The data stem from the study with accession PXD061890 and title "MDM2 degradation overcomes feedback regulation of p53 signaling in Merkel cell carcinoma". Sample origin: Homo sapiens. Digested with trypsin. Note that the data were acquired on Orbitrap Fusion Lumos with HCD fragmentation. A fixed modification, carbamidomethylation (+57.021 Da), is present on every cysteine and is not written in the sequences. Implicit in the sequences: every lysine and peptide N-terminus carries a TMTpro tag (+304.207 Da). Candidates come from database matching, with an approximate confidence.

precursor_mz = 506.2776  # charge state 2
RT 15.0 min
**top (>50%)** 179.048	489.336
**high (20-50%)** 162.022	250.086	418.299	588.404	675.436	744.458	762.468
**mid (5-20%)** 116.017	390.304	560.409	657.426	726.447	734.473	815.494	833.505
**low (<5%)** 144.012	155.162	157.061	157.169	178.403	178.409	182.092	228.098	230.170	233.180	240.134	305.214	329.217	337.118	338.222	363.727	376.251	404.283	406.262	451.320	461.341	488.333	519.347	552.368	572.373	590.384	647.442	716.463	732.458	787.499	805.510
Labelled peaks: 179.048 y1, 250.086 y2, 337.118 y3, 418.299 b1, 489.336 b2, 588.404 b3, 675.436 b4, 762.468 b5, 833.505 b6, 657.426 b4-H2O, 744.458 b5-H2O, 815.494 b6-H2O, 390.304 a1, 461.341 a2, 560.409 a3, 647.442 a4, 734.473 a5, 805.510 a6, 305.214 tag ion
Assignment: LAVSSAC
Confidence in the match: very strong
Other candidates: n/a
Molecular formula: C36[13C]7H75N9[15N]2O14S | Intensity explained: 84% | Bonds covered: 6 of 6 | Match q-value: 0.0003 | Protein: Protein transport protein Sec23B (SEC23B, Q15437) | Organism: Homo sapiens | Order taken from the database: none